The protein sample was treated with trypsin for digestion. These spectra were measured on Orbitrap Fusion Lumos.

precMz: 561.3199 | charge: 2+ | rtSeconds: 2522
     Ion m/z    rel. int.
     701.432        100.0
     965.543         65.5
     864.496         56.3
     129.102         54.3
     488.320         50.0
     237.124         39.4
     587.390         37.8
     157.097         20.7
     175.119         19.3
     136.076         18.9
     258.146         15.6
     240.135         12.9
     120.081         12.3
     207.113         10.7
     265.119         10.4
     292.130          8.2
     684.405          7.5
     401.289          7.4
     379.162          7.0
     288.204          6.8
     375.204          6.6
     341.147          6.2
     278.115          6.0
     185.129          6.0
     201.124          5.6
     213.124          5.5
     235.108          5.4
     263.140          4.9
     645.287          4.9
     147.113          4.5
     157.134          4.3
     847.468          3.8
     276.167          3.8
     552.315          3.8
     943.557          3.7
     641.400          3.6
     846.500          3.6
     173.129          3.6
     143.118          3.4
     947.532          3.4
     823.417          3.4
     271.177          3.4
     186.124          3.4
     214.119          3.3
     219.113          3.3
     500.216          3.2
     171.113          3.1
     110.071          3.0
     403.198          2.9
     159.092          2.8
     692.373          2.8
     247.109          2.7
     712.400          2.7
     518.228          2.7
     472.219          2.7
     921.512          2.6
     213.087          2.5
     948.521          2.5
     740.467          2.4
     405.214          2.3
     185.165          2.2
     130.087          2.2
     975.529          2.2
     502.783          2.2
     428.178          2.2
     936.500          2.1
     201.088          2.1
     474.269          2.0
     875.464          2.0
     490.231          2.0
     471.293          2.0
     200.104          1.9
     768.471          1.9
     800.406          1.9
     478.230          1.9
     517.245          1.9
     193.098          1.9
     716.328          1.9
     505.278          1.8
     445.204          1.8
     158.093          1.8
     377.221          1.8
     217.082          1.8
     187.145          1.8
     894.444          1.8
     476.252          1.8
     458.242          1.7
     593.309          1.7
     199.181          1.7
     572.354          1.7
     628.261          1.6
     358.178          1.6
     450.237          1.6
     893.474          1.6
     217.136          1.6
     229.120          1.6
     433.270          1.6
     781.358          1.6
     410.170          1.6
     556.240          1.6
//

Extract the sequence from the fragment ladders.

The precursor at m/z 561.3199, charge 2+, has a neutral mass of 1120.625 Da.

y series, C-terminal residue first, counted from water plus a proton (19.018):
y1 175.119: +156.101 = R
y2 288.204: +113.085 = L/I
y3 401.289: +113.085 = L/I
y4 488.320: +87.031 = S
y5 587.390: +99.070 = V
y6 701.432: +114.042 = N
y7 864.496: +163.064 = Y
y8 965.543: +101.047 = T
Mass difference, last y ion to MH+: 156.09 = possibly R, or G + V

b ladder (N-terminus first), start = proton (1.007):
b? 157.097: +156.090 = possibly R, or G + V
b? 258.146: +101.049 = T

What the steps support is [156.090 Da]TYNVSLLR; they leave the rest open. Read L as L or I.

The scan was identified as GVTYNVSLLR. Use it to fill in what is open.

GV accounts for the 156.090 gap (calc. 156.090).
Its calculated mass is 1120.624 Da, and the precursor gives 1120.625.

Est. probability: 99%
Peak annotations: y1 +R 175.12, y2 +L 288.20, y3 +L 401.29, y4 +S 488.32, y5 +V 587.39, y6 +N 701.43, y7 +Y 864.50, y8 +T 965.54, b2 +GV 157.10, b3 +T 258.15, y1-NH3 158.09, y2-NH3 271.18, y4-NH3 471.29, y6-NH3 684.41, y7-NH3 847.47, y8-NH3 948.52, y8-H2O++ 474.27, b3-H2O 240.14, b4-H2O 403.20, b5-H2O 517.25, b5-NH3 518.23, a2 129.10, prec-H2O++ 552.32, VT-CO internal 173.13, NV-CO internal 186.12, VT internal 201.12, NV internal 214.12, TY-CO internal 237.12, TY-H2O internal 247.11, TY internal 265.12, YN internal 278.12, TYN internal 379.16, VTYN internal 478.23, imm Y 136.08